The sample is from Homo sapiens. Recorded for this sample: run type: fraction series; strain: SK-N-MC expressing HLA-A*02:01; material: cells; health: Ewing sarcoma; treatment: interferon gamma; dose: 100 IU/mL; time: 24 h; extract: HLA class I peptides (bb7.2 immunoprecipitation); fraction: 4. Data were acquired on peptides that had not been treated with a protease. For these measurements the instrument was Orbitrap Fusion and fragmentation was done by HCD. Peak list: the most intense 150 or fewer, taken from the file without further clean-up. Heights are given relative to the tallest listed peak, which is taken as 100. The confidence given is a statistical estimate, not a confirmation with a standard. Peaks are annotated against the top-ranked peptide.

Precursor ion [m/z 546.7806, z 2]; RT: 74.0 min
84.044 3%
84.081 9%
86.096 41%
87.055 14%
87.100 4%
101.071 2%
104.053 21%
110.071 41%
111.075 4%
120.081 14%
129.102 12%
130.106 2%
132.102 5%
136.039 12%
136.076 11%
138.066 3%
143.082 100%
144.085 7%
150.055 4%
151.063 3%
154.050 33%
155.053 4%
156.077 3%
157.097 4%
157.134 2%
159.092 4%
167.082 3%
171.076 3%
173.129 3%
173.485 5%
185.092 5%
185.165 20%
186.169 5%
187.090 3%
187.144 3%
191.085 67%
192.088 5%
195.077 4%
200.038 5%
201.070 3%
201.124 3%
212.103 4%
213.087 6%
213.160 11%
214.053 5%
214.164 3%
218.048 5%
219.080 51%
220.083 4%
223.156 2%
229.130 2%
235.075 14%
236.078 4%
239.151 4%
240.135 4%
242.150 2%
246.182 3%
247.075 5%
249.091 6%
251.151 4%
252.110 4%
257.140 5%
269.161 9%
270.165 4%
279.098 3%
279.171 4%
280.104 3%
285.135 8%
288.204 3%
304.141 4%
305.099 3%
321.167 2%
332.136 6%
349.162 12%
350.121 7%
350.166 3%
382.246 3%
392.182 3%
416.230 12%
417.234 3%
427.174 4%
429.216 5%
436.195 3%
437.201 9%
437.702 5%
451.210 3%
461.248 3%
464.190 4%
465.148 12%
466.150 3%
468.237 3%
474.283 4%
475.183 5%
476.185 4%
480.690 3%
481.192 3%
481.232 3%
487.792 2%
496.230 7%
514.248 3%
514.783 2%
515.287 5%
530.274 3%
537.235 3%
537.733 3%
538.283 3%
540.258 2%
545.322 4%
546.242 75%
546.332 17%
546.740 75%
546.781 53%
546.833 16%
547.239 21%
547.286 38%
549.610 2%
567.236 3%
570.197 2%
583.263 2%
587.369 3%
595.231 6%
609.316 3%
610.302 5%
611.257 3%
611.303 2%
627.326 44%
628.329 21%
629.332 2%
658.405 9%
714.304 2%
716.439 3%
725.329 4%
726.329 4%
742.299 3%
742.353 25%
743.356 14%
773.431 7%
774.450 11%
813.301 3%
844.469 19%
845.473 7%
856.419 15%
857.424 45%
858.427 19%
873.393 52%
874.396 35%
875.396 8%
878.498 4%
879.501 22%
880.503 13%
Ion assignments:
* 132.10 = y1
* 288.20 = y2
* 474.28 = y3
* 587.37 = y4
* 658.41 = y5
* 773.43 = y6
* 844.47 = y7
* 249.09 = b2
* 481.23 = b8²⁺
* 185.09 = b2-CH4SO
* 514.78 = prec-CH4SO²⁺
* 546.78 = prec²⁺
* 86.10 = imm(L/I)
* 104.05 = imm(M)
* 159.09 = imm(W)
* 87.10 = imm(L/I) M+1
* 547.29 = prec²⁺ M+1
* 845.47 = y7 M+1
Suggested sequence: TM[Oxidation]ADALWRL, 90%
Chemical formula: C48H77N13O14S
Monoisotopic mass: 1091.5434 Da
Precursor mass error: +3.0 ppm
Bond coverage: 7 of 8
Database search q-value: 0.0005
Taxon: Homo sapiens
Observed mass: 1091.547 Da
Probable second peptide in the scan: SMMDPNHFL [z=2] - b2 219.08, y2 279.17, b3 350.12, y3 416.23, b4 465.15, y4 530.27, y5 627.33, y6 742.35, b7 813.30, y7 873.39